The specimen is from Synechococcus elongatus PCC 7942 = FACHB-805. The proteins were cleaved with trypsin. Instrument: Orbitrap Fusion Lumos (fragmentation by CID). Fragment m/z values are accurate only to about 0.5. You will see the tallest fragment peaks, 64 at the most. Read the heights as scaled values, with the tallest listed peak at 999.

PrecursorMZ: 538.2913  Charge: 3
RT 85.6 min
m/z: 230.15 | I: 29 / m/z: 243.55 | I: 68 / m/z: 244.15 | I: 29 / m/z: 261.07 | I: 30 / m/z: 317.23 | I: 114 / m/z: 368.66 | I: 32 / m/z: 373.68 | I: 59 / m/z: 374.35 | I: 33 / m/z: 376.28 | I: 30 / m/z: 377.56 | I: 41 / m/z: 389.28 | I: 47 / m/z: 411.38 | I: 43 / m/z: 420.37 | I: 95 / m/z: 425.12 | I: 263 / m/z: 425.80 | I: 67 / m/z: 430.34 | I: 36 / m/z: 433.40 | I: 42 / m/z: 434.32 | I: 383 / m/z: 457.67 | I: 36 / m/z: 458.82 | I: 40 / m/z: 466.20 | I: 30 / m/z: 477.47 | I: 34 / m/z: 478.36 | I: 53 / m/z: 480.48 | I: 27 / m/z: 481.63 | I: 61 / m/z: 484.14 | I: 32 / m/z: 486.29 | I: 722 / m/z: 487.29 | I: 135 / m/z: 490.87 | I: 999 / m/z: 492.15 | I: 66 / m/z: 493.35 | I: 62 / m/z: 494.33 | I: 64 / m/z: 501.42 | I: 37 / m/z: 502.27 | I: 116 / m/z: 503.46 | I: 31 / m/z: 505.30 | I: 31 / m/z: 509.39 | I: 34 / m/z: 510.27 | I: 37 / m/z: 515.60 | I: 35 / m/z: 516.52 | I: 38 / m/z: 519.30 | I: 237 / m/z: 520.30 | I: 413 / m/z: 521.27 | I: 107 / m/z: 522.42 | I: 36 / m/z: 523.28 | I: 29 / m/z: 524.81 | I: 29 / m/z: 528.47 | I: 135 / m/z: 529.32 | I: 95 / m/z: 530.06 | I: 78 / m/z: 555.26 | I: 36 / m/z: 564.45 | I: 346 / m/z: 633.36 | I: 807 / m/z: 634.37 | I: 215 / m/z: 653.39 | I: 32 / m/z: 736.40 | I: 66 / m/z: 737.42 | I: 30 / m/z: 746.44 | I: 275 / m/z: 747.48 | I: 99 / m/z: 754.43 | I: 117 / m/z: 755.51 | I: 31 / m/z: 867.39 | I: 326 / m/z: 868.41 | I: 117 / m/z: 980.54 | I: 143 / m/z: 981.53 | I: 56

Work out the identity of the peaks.
- 317.23: y5^2
- 389.28: y3
- 430.34: y7^2
- 434.32: b5^2
- 486.29: y4
- 487.29: y4 M+1
- 490.87: b6^2
- 564.45: b7^2
- 633.36: y5
- 634.37: y5 M+1
- 736.40: b4-18
- 737.42: b4-18 M+1
- 746.44: y6
- 747.48: y6 M+1
- 754.43: b4
- 755.51: b4 M+1
- 867.39: b5
- 868.41: b5 M+1
- 980.54: b6
- 981.53: b6 M+1

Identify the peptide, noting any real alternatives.
[+229.1629]-M[+15.9949]FETILFPVDR (99%)

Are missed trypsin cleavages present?
It has none.

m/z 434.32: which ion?
The ion observed at m/z 434.32 is b5^2. It represents the first 5 residues (MFETI), charge 2+.

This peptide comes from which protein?
UspA domain-containing protein (Synpcc7942_1115, Q31P74), residues 1 to 11.

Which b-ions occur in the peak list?
b4, b5, b6 and b7.